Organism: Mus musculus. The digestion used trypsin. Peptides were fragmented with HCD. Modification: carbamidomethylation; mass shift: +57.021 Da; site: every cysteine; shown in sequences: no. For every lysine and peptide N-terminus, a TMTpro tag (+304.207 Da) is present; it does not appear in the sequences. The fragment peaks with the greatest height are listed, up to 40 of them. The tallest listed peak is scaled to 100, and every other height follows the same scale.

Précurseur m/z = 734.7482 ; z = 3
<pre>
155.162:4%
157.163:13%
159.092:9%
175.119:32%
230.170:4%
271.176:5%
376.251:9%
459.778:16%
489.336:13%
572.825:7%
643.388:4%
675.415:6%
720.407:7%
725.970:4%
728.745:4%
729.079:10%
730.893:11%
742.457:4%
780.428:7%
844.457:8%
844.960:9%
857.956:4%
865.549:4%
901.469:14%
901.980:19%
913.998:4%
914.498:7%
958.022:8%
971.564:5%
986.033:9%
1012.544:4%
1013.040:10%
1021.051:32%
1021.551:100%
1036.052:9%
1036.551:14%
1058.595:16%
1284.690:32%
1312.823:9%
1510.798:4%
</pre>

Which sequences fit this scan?
- AIWSRPESTQVQNILR (99%)

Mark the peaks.
159.092 = W immonium; 175.119 = y1; 271.176 = y2-NH3; 376.251 = b1; 459.778 = b5 2+; 489.336 = b2; 572.825 = b7 2+; 643.388 = y5; 675.415 = b3; 728.745 = precursor-H2O 3+; 729.079 = precursor-NH3 3+; 730.893 = b10 2+; 742.457 = y6; 780.428 = b11 2+; 844.457 = b12 2+; 844.960 = b12 2+ isotope; 913.998 = y15 2+; 914.498 = y15 2+ isotope; 958.022 = b14 2+; 971.564 = y8; 1058.595 = y9; 1284.690 = y11; 1510.798 = y13-NH3

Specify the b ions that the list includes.
b1, b2, b3, b5, b7, b10, b11, b12 and b14.

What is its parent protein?
Geranylgeranyl pyrophosphate synthase (Ggps1, Q9WTN0), residues 220 to 235.

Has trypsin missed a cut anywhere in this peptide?
There are none.